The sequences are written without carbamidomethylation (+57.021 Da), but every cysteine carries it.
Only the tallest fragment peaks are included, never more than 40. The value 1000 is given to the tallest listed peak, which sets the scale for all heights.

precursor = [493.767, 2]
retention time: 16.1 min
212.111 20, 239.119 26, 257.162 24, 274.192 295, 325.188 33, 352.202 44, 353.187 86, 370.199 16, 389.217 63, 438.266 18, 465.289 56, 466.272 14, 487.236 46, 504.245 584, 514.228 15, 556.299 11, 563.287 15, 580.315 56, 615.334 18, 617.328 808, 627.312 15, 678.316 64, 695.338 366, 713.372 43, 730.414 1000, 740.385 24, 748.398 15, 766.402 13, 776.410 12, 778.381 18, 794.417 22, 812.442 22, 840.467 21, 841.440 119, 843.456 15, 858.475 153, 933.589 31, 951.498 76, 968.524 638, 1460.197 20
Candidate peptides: {"QQLIDDVR": "99%"}
Formula: C41H71N13O15
Monoisotopic mass: 985.5193 Da
Intensity explained: 75%
Cleavages seen: 6 of 7
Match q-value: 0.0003
Neutral mass: 985.519 Da
Residues the ladder does not order: V7-R8
Peak assignments: y2-NH3 at 257.162, y2 at 274.192, b3-H2O at 352.202, b3-NH3 at 353.187, y3 at 389.217, b4-H2O at 465.289, b4-NH3 at 466.272, y4 at 504.245, b5-H2O at 580.315, y5 at 617.328, b6-H2O at 695.338, y6 at 730.414, b7-H2O at 794.417, y7-H2O at 840.467, y7-NH3 at 841.440, y7 at 858.475

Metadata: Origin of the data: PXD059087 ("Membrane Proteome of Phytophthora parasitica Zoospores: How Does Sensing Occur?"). This one is from Phytophthora nicotianae. Flagella and cell bodies separated, membrane proteins enriched (Mem-PER kit), SDS-PAGE gel bands trypsin-digested, C18 desalted; nanoElute C18 Aurora column, timsTOF Pro, positive DDA-PASEF, PEAKS label-free quantification. Sample conditions: material: zoospore flagella membrane fraction; time: zoospore stage; medium: V8 liquid medium, then 2% water agar for 7 days, zoospores released in water; extract: membrane-enriched (Mem-PER), SDS-PAGE gel band in-gel tryptic digest. Protease for the digest: trypsin. These spectra were measured on timsTOF Pro.